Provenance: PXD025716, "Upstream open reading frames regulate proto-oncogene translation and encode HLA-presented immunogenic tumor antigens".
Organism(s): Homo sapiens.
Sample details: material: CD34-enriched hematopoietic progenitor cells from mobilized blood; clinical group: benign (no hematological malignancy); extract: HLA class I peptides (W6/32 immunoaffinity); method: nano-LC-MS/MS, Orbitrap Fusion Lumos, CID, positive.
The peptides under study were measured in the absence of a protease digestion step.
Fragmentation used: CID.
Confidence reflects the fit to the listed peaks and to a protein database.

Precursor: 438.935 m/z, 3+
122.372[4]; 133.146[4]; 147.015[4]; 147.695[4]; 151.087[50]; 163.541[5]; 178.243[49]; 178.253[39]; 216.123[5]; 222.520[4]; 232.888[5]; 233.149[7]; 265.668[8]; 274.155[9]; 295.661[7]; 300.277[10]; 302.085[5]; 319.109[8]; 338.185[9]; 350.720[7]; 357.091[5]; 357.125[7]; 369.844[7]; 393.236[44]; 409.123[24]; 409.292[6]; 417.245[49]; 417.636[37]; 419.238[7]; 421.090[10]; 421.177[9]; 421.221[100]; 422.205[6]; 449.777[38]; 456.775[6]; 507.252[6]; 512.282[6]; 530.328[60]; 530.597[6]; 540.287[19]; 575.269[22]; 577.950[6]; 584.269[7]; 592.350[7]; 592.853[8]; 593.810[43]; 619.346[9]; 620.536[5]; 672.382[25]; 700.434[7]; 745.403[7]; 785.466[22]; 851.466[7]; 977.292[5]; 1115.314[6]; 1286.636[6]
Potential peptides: {"RYVPVGLLERL": "99%"}
Bonds covered: 6 of 10
Protein match: tRNA-dihydrouridine(47) synthase [NAD(P)(+)]-like (DUS3L, Q96G46)
Species: Homo sapiens
Neutral mass: 1313.783 Da
Stretches of unproven order: R1-V3, P4-V5, E9-R10
Matched peaks: 417.25 y3, 530.33 y4, 265.67 y4^2+, 700.43 y6, 350.72 y6^2+, 419.24 b3, 672.38 b6, 785.47 b7, 393.24 b7^2+, 449.78 b8^2+, 592.35 b10^2+, 592.85 b10^2+ iso1